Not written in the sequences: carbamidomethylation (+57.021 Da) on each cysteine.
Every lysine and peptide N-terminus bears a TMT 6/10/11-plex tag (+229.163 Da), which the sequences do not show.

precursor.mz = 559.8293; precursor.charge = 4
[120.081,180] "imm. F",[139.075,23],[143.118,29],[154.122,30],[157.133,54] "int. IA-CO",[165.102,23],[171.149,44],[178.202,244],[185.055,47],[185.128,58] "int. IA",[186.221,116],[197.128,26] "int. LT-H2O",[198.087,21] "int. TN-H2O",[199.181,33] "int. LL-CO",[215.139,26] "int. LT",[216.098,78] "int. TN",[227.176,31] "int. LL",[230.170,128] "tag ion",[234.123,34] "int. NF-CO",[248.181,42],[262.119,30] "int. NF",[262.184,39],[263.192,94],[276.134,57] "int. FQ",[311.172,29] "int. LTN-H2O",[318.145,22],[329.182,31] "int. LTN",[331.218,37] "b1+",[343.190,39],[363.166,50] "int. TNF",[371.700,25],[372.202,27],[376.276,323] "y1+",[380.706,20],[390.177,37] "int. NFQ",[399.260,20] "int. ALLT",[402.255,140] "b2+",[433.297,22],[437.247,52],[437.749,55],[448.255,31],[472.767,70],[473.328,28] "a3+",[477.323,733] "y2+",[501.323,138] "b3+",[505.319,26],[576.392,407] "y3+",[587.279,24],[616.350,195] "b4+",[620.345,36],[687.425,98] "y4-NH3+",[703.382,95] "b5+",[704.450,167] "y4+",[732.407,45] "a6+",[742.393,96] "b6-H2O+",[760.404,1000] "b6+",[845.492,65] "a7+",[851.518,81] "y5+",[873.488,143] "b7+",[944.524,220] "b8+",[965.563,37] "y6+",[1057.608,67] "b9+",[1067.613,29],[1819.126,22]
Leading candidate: TAVDSGIALLTNFQVTK, firm
Formula: C95[13C]8H172N22[15N]2O30 | Share of listed intensity explained: 80% | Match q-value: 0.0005 | From protein: Carbamoyl-phosphate synthase [ammonia], mitochondrial (Cps1, Q8C196) | Protein's organism: Mus musculus | Measured neutral mass: 2235.288 Da | Order not fixed by the main ion series: L10-T11

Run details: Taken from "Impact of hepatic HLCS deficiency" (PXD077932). Organism of origin: Mus musculus. Conditions of this sample: run type: fraction series; material: liver; genotype: Hlcs floxed; time: 24 h fasted; tmt mix: eGFP-injected control and iCre-injected Hlcs liver knockout; fraction: 22. The digest was prepared with trypsin. Spectra were recorded on Orbitrap Fusion Lumos using HCD fragmentation.